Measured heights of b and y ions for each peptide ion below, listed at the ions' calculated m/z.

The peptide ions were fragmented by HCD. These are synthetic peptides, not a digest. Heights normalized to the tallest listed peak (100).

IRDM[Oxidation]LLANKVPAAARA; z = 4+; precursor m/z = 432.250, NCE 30
193.113	2	b3++
194.619	1	y4++
246.156	1	y2
266.631	9	b4++
270.192	1	b2
278.664	15	y6++
317.193	5	y3
323.173	4	b5++
328.198	1	y7++
379.715	1	b6++
385.219	7	b3
388.230	16	y4
392.245	2	y8++
449.267	2	y9++
459.267	13	y5
472.255	1	b8++
484.785	10	y10++
532.255	28	b4
536.303	1	b9++
538.303	1	y15+++
541.327	6	y11++
546.315	1	b15+++
556.320	100	y6
585.837	6	b10++
597.870	1	y12++
645.339	28	b5
655.389	12	y7
669.882	1	b12++
758.423	4	b6
783.484	2	y8
829.460	3	b7
897.526	1	y9
943.503	2	b8
1071.598	1	b9

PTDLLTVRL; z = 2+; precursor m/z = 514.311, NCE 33
132.102	60	y1
199.108	24	b2
314.135	48	b3
427.219	17	b4
448.764	6	b8++
488.319	48	y4
601.403	64	y5
714.487	49	y6
829.514	100	y7
930.562	99	y8

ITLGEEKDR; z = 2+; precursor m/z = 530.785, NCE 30
175.119	29	y1
215.139	48	b2
367.177	15	y6++
423.719	98	y7++
474.243	100	y8++
547.283	23	y4
676.326	8	y5
733.348	100	y6
846.432	96	y7
947.479	37	y8

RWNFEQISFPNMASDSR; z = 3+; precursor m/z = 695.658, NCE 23
175.119	1	y1
262.151	8	y2
367.174	6	b5++
377.178	2	y3
431.204	13	b6++
439.195	76	y8++
457.231	2	b3
464.210	7	y4
487.746	11	b7++
512.729	17	y9++
531.262	18	b8++
535.247	11	y5
556.245	3	y10++
604.299	5	b4
604.796	3	b9++
612.788	2	y11++
666.288	6	y6
710.344	2	b11++
733.342	11	b5
775.864	3	b12++
780.331	8	y7
811.383	1	b13++
861.400	31	b6
877.383	100	y8
974.484	9	b7
1024.452	13	y9
1061.516	13	b8
1111.484	18	y10
1208.585	28	b9
1224.568	2	y11